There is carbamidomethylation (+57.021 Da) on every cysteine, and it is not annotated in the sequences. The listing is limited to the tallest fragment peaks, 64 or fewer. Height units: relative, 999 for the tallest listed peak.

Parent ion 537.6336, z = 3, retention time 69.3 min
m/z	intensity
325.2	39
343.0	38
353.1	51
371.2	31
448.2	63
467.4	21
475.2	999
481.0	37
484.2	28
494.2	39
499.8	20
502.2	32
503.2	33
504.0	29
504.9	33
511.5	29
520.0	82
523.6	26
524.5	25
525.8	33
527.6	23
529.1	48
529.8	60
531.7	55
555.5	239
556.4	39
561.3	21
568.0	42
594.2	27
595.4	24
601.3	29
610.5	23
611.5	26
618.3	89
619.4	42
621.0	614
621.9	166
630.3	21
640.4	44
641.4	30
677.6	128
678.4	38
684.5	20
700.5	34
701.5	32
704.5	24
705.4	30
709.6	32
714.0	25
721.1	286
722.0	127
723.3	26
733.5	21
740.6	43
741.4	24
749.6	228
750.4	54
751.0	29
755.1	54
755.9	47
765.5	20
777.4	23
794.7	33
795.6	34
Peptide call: LGSIMAPLVQAAFHR
Conf.: 98%
Could also be: none found
Modifications: none
Chemical formula: C73H119N21O18S
Matched intensity: 55%
Backbone bonds with an ion: 7 of 14
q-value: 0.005
Protein: A disintegrin and metalloproteinase with thrombospondin motifs 2 (Adamts2, Q8C9W3)
Residues: 432-446
Precursor neutral mass: 1609.879 Da
Stretches of unproven order: P7-Q10, A11-R15
Identified fragments: 371.2 b4+ | 475.2 y13-H2O+++ | 520.0 y9++ | 555.5 y10++ | 601.3 y5+ | 621.0 y11++ | 677.6 y12++ | 721.1 y13++ | 749.6 y14++

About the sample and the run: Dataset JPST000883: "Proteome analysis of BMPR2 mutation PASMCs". Sample species: Mus musculus. The sample: material: pulmonary artery smooth muscle cells; treatment: hypoxia. Proteins were cut into peptides with trypsin. For these measurements the instrument was Orbitrap Fusion ETD. MS2 resolution: low (0.5 m/z tolerance).